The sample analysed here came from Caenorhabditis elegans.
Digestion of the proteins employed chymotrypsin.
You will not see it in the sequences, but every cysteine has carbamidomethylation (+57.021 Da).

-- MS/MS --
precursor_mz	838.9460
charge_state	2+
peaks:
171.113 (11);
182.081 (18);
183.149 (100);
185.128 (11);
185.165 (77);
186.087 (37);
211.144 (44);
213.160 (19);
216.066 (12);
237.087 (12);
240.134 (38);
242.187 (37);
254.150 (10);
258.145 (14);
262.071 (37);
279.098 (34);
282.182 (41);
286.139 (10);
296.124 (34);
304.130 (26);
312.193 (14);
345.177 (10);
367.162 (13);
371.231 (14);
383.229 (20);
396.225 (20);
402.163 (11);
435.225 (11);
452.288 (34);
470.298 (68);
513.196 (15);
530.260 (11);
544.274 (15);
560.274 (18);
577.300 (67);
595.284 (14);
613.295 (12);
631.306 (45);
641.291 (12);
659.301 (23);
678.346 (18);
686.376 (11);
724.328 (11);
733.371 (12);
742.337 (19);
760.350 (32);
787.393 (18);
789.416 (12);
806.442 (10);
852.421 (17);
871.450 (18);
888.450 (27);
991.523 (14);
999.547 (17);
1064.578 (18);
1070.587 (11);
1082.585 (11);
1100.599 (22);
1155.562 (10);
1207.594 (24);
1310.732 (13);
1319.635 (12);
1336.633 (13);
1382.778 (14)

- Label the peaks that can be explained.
  182.081 (y1), 296.124 (y2), 367.162 (y3), 577.300 (y5), 678.346 (y6), 806.442 (y7), 991.523 (y10), 1207.594 (y12), 1336.633 (y13), 789.416 (y15(2+)), 213.160 (b2), 470.298 (b4), 686.376 (b6), 871.450 (b9), 999.547 (b10), 1100.599 (b11), 1310.732 (b13), 279.098 (y2-NH3), 560.274 (y5-NH3), 452.288 (b4-H2O), 1082.585 (b11-H2O), 185.165 (a2), 186.087 (internal-GGA), 282.182 (internal-PIA), 312.193 (internal-TPI), 345.177 (internal-KES), 371.231 (internal-LKE), 383.229 (internal-TPIA), 396.225 (internal-PIAN)

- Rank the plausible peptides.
  VLKESEGGAKTPIANY, 0.99

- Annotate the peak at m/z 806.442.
  The ion observed at m/z 806.442 is y7. It represents the last 7 residues (KTPIANY), charge 1+.

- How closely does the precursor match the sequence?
  The m/z calculates to 838.9463, so the error is -0.4 ppm.